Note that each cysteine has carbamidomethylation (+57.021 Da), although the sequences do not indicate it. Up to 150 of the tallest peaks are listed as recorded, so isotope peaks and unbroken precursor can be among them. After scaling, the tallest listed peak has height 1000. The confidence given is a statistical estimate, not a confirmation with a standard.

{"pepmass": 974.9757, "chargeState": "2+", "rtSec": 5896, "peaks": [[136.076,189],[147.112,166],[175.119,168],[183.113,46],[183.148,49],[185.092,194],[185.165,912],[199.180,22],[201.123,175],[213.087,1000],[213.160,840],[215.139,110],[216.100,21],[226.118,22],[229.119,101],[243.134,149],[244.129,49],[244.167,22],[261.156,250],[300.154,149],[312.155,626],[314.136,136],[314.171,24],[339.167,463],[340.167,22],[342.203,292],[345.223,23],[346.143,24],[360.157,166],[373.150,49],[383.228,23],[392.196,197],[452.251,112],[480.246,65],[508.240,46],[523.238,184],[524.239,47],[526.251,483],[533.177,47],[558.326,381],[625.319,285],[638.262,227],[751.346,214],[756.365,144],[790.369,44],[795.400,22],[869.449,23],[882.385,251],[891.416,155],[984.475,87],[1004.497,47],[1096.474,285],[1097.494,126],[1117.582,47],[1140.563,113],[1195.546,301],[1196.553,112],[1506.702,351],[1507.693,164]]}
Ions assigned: y1 = 147.112, internal-PD-28 = 185.092, a2 = 185.165, internal-ID-28 = 201.123, internal-PD = 213.087, b2 = 213.160, internal-LE-28 = 215.139, internal-ID = 229.119, internal-LE = 243.134, y2-17 = 244.129, y2 = 261.156, internal-PDV = 312.155, internal-TPD = 314.136, internal-DVV = 314.171, b3 = 342.203, internal-DVM = 346.143, internal-MID = 360.157, y3 = 392.196, y4 = 523.238, y4 M+1 = 524.239, internal-PDVVD = 526.251, internal-PDVVDV = 625.319, y5 = 638.262, y6 = 751.346, y7 = 882.385, y9 = 1096.474, y10 = 1195.546, y10 M+1 = 1196.553, y13 = 1506.702, y13 M+1 = 1507.693
Best hit: VLETPDVVDVMIDMMNK - very high
PTMs: none | Formula: C83H141N19O28S3 | Matched intensity: 75% | Cleavages seen: 12 of 16 | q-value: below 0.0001 | Measured neutral mass: 1947.937 Da | Stretches of unproven order: V1-L2, P5-V7, D9-V10

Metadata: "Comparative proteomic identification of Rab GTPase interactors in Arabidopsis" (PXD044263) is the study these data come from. Taxonomy: Arabidopsis thaliana. Sample conditions: strain: Col-0; material: roots; treatment: naphthyl acetic acid; dose: 5 µM; time: 3 days after treatment (17 days growth); medium: 0.3x Murashige and Skoog, 1% sucrose, liquid; extract: anti-GFP co-immunoprecipitation of crosslinked microsomes. The protease here was trypsin. The mass spectrometer was Q Exactive.